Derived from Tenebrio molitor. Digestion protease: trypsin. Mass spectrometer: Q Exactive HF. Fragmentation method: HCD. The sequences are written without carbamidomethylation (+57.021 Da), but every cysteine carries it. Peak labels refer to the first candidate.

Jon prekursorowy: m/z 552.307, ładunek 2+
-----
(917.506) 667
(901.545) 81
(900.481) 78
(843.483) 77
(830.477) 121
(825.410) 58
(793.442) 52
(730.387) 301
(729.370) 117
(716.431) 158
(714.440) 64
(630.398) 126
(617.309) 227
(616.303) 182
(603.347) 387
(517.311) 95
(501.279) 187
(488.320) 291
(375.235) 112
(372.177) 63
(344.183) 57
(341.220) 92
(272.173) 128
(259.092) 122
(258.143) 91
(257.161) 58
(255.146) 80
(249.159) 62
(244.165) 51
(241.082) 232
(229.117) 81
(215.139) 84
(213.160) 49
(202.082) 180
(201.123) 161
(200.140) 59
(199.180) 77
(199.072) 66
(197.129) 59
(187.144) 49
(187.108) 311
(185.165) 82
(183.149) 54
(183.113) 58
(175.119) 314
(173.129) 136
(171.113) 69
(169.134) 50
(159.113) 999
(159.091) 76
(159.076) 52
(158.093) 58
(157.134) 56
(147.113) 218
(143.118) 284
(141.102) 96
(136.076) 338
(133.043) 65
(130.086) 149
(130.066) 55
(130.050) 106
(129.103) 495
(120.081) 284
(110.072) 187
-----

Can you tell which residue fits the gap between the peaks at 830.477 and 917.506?
A residue mass of 87.032, that of serine (S), matches the observed gap of 87.029.

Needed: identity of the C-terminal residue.
The residue is arginine (R).

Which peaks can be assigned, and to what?
* 175.119 = y1+ +R
* 375.235 = y3+ +SL
* 488.320 = y4+ +L
* 603.347 = y5+ +D
* 716.431 = y6+ +I
* 830.477 = y7+ +N
* 917.506 = y8+ +S
* 187.108 = b2+ +SV
* 158.093 = y1-NH3+
* 900.481 = y8-NH3+
* 159.113 = a2+

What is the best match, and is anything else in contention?
SVSNIDLSLR
Estimated confidence: 0.99